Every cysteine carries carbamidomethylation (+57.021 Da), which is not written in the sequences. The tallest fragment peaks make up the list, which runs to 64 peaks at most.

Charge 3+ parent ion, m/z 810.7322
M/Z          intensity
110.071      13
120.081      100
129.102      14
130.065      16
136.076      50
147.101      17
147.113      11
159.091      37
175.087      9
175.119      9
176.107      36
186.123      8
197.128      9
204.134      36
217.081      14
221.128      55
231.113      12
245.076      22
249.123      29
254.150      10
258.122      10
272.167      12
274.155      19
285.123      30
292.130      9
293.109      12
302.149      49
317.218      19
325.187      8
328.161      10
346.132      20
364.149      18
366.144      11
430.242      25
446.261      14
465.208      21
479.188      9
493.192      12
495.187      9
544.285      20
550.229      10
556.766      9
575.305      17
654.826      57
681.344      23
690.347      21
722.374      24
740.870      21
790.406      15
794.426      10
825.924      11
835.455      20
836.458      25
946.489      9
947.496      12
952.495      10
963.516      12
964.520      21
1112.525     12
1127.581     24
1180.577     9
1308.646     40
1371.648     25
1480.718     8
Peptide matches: {"VW[Oxidation]YEWAVTAPVCSAIHNPTGR": 0.40, "another sequence or form": 0.60}
Observed mass: 2429.175 Da
Marked peaks: y1 at 175.119, y4 at 430.242, y5 at 544.285, y6 at 681.344, y7 at 794.426, y9 at 952.495, y10 at 1112.525, y10^2 at 556.766, y12 at 1308.646, y12^2 at 654.826, y13^2 at 690.347, y14 at 1480.718, y14^2 at 740.870, y15^2 at 790.406, y16^2 at 825.924, b2 at 302.149, b3 at 465.208, a2 at 274.155, YEW internal at 479.188, W[Oxidation]YE internal at 495.187, YEWA internal at 550.229, imm H at 110.071, imm Y at 136.076, imm W at 159.091

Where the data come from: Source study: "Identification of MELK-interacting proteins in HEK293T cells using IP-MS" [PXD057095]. The analysed material came from Homo sapiens. Sample conditions: strain: HEK293T; material: cell lysate; extract: anti-FLAG immunoprecipitate, 3×FLAG peptide eluate; time: 48 h after transfection. The protease used was trypsin. The instrument in this experiment was Q Exactive HF; ions were fragmented by HCD.